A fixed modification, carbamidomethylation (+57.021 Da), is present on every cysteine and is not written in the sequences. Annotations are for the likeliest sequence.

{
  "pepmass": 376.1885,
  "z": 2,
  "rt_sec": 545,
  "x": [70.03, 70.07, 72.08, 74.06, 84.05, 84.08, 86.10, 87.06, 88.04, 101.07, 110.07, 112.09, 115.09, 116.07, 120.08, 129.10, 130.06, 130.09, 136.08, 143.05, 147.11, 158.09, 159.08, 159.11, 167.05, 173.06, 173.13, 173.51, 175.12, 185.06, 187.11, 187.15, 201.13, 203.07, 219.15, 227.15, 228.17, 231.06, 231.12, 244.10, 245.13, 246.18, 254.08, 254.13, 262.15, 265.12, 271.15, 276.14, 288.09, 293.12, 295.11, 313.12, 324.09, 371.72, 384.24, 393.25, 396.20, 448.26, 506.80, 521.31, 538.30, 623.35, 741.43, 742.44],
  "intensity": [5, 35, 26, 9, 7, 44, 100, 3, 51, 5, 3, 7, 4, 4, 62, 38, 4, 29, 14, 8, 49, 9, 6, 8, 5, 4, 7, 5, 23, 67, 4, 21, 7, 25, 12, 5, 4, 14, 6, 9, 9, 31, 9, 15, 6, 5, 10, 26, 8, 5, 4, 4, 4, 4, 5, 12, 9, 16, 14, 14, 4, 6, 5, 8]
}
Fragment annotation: y1 +K (147.11), y2 +V (246.18), y3 +F (393.25), y5 +GA (521.31), b2 +DD (231.06), b3 +G (288.09), y1-18 (129.10), y1-17 (130.09), y2-18 (228.17), a1 (88.04), a2 (203.07), int. DGA (244.10), int. GAF (276.14), imm. V (72.08), imm. K-17 (84.08), imm. F (120.08)
Possible sequences: {"DDGAFVK": "99%"}
Molecular formula: C33H50N8O12
Precursor mass error: +10.1 ppm
Backbone bonds with an ion: 5 of 6
From protein: Large ribosomal subunit protein uL16 (RPL10, P41805)
Observed mass: 750.362 Da
Stretches of unproven order: none

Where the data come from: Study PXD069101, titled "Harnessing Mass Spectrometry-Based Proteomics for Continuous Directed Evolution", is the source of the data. organism=Saccharomyces cerevisiae. Experimental condition: method: nano C18 LC, Orbitrap Fusion DDA, label-free. Enzymatic digestion was performed using trypsin. Spectra were acquired by HCD fragmentation.